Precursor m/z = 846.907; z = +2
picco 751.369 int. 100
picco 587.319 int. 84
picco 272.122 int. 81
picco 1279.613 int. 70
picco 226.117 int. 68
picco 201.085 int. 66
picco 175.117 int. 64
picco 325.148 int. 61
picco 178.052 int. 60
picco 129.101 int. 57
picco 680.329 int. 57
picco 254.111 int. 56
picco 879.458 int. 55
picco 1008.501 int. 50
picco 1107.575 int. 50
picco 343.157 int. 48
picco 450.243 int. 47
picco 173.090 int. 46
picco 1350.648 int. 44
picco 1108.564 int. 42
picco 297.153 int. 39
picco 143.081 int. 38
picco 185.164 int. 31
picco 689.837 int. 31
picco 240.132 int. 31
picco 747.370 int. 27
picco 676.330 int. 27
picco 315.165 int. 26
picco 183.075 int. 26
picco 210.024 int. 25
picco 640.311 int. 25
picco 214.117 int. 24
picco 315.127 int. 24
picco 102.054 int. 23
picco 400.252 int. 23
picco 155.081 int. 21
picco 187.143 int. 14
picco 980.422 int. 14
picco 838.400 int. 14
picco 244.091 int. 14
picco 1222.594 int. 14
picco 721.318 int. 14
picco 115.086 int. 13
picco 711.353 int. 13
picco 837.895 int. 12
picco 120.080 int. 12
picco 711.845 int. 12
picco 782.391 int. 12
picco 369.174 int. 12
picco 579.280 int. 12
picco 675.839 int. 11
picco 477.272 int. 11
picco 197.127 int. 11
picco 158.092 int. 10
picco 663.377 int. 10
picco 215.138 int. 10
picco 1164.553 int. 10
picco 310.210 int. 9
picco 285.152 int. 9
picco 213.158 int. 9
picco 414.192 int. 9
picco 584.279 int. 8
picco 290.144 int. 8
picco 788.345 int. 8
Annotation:
- 175.117: y1 +R
- 450.243: y3 +FQ
- 579.280: y4 +E
- 680.329: y5 +T
- 751.369: y6 +A
- 879.458: y7 +K
- 1008.501: y8 +E
- 1107.575: y9 +V
- 1222.594: y10 +D
- 1279.613: y11 +G
- 640.311: y11++
- 1350.648: y12 +A
- 675.839: y12++
- 711.353: y13++ +A
- 782.391: y15++ +AA
- 201.085: b2 +EA
- 272.122: b3 +A
- 343.157: b4 +A
- 414.192: b5 +A
- 158.092: y1-NH3
- 183.075: b2-H2O
- 254.111: b3-H2O
- 325.148: b4-H2O
- 102.054: a1
- 173.090: a2
- 315.165: a4
- 837.895: parent-H2O++
- 838.400: parent-NH3++
- 115.086: int AA-CO
- 143.081: int AA
- 214.117: int AAA
- 244.091: int AGD
- 285.152: int AAAA
- 315.127: int AAGD
- 120.080: immonium F
Match: EAAAAGDVEKATEFQR (secure, 99%)
Mods: none
Formula: C71H113N21O27
Monoisotopic mass: 1691.8115 Da
Matched intensity: 63%
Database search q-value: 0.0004
Source protein: Small ribosomal subunit protein bS20 (rpsT, Q9RDM3)
Position in protein: 37-52
Stretches of unproven order: F14-Q15

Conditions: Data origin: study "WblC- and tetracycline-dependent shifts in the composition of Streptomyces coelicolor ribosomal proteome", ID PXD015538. Species of origin: Streptomyces coelicolor A3(2). YEME cultures treated with 0.25 µg/ml tetracycline for 2 h; 70S ribosomes purified by sucrose gradient, urea denatured, reduced, alkylated, trypsin digested, C18 cleaned; nanoLC C18 100 min gradient, Q Exactive HCD, label-free quantification in MaxQuant. Sample conditions: strain: A3(2); material: 70S ribosome fraction; genotype: wblC deletion mutant; treatment: tetracycline; dose: 0.25 µg/ml; time: 2 h. The protease here was trypsin. Instrument: Q Exactive, HCD.